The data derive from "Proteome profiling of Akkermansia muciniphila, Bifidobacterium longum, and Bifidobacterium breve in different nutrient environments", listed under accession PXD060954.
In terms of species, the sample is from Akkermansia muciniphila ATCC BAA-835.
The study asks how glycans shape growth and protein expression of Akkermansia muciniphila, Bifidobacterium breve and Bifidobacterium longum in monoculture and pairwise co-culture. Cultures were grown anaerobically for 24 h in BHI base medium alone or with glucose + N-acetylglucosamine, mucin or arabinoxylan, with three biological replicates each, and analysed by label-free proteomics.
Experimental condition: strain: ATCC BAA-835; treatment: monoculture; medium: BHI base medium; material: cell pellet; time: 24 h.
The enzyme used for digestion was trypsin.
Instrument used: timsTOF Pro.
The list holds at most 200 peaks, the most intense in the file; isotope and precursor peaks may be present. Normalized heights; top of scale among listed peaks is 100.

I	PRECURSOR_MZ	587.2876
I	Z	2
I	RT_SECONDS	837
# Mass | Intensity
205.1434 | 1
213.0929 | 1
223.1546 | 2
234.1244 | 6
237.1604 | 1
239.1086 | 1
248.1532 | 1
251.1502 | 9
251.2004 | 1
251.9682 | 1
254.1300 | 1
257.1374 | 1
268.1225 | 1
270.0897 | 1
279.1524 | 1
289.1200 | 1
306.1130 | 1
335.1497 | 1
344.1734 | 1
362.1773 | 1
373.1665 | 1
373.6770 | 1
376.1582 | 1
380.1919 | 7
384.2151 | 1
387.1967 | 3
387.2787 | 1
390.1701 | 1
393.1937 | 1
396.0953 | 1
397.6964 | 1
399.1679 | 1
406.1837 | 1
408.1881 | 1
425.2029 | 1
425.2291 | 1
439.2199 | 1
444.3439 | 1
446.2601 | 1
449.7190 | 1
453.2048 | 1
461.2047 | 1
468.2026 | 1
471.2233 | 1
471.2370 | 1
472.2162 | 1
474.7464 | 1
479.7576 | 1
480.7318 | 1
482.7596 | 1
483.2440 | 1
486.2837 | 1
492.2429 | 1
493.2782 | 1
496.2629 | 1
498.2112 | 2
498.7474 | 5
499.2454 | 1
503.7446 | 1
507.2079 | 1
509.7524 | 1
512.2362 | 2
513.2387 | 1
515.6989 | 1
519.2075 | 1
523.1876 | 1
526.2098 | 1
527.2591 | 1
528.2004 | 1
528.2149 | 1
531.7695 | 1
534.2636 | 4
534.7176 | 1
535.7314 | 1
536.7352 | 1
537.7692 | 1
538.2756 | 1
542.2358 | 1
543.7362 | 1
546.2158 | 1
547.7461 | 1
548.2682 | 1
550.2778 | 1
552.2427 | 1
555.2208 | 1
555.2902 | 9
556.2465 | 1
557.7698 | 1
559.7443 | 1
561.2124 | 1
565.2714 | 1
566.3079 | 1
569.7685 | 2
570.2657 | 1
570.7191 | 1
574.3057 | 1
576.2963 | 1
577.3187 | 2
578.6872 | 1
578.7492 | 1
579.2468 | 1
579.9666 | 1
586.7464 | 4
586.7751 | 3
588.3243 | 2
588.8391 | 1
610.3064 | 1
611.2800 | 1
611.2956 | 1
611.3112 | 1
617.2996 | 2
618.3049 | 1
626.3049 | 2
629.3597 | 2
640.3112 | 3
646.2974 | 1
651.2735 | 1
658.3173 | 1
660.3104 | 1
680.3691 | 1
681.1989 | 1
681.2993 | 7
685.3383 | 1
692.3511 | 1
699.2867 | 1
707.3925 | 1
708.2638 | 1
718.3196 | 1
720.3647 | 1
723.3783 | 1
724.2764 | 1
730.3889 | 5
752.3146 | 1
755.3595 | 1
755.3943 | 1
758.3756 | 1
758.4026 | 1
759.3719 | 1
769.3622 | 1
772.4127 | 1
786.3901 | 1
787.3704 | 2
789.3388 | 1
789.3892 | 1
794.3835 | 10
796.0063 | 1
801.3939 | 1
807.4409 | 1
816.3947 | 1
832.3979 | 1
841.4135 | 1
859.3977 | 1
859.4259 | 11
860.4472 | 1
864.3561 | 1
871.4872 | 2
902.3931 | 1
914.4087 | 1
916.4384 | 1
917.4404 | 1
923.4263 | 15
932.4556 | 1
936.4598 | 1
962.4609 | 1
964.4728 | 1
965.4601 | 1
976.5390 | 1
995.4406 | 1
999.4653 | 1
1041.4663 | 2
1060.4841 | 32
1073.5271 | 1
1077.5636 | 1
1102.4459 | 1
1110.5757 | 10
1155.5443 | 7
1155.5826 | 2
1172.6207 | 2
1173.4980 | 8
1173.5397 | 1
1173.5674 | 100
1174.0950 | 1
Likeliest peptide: LHELM[Oxidation]FPDR
Match probability: 0.99
Mods: oxidation on M5
Chemical formula: C52H80N14O15S
Mass error: -3.6 ppm
Explained intensity: 59%
Protein match: Tetratricopeptide repeat protein (Amuc_0543, B2UP11)
Measured neutral mass: 1172.561 Da
Stretches of unproven order: P7-D8
Annotated peaks:
y3 +PDR 387.1967
y4 +F 534.2636
y5 +M[Oxidation] 681.2993
y6 +L 794.3835
y6^2+ 397.6964
y7 +E 923.4263
y8 +H 1060.4841
b2 +LH 251.1502
b3 +E 380.1919
b4 +L 493.2782
b5 +M[Oxidation] 640.3112
b6 +F 787.3704
b8 +PD 999.4653
y5-CH4SO 617.2996
y6-CH4SO 730.3889
y7-CH4SO 859.4259
b3-H2O 362.1773
b6-CH4SO 723.3783
b6-H2O 769.3622
a2 223.1546
precursor-CH4SO^2+ 555.2902
precursor 1173.5674
int ELM[Oxidation] 390.1701
y5-CH4SO M+1 618.3049